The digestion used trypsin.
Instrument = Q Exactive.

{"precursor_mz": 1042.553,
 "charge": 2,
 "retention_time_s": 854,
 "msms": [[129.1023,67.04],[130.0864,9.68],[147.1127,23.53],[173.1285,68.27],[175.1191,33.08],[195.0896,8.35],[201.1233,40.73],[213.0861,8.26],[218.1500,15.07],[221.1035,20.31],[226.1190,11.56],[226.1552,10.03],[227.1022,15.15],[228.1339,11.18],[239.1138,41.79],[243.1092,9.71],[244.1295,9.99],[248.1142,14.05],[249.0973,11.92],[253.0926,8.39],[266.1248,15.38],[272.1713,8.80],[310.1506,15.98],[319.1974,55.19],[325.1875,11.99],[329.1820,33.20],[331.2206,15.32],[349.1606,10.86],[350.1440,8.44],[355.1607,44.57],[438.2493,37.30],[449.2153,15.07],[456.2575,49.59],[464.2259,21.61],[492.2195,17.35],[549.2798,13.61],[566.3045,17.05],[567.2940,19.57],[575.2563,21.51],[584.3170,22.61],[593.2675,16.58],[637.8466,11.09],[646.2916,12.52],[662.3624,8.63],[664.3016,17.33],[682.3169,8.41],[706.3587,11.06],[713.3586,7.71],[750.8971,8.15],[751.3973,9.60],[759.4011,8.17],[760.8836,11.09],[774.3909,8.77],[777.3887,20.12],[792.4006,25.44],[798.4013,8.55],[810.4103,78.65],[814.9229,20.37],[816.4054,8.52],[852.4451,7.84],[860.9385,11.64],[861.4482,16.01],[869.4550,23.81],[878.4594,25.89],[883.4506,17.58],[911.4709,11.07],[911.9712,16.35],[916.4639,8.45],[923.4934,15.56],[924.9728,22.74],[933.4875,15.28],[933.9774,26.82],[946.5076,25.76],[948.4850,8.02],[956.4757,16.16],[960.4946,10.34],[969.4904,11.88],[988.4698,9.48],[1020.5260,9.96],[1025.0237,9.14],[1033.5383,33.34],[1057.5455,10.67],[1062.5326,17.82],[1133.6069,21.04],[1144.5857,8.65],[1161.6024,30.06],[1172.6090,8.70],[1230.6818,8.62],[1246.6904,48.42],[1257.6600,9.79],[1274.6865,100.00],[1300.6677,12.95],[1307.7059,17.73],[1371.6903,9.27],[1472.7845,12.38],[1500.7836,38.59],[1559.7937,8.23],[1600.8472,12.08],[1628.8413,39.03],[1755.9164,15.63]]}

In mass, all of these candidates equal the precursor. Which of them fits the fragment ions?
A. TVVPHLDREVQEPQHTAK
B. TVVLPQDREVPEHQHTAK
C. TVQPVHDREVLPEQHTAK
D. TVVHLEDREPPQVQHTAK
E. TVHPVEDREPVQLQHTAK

(C)
Series b and y, matched ions: 16 for A, 13 for B, 28 for C, 13 for D and 13 for E.

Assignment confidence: very strong, 99%
Labelled peaks:
- b(11)+, 1274.6865
- y(7)+, 810.4103
- a(2)+, 173.1285
- y(1)-H2O+, 129.1023
- y(3)+, 319.1974
- y(4)+, 456.2575
- a(11)+, 1246.6904
- internal PEQ, 355.1607
- internal HT, 239.1138
- b(2)+, 201.1233
- b(14)+, 1628.8413
- b(13)+, 1500.7836
- y(4)-H2O+, 438.2493
- p-H2O++, 1033.5383
- b(3)+, 329.1820
- b(10)+, 1161.6024
- b(16)++, 933.9774
- y(15)++, 878.4594
- y(7)-H2O+, 792.4006
- y(15)-H2O++, 869.4550
- y(1)+, 147.1127
- b(16)-H2O++, 924.9728
- y(5)+, 584.3170
- a(10)+, 1133.6069
- b(14)++, 814.9229
- internal HT-H2O, 221.1035
- b(7)+, 777.3887
- y(5)-NH3+, 567.2940
- b(9)+, 1062.5326
- y(11)+, 1307.7059
- b(15)++, 883.4506
- internal PEQH, 492.2195
- internal PEQHTA, 664.3016
- y(5)-H2O+, 566.3045
- internal PEQHT, 593.2675
- internal HTA, 310.1506
- y(15)+, 1755.9164
- y(8)+, 923.4934
- internal QH, 266.1248
- b(8)+, 933.4875
- internal PE, 227.1022
- y(2)+, 218.1500
- internal PVHD, 449.2153
- a(13)+, 1472.7845
- a(14)+, 1600.8472
- internal VQP, 325.1875
- b(17)++, 969.4904
- internal QP, 226.1190
- internal VQ, 228.1339
- b(11)++, 637.8466
- b(17)-H2O++, 960.4946
- b(11)-NH3+, 1257.6600
- y(1)-NH3+, 130.0864
- b(13)++ M+1, 751.3973
- b(6)+, 662.3624
- b(8)-NH3+, 916.4639
- internal HD, 253.0926
- y(13)+, 1559.7937
- b(13)++, 750.8971
- y(6)+, 713.3586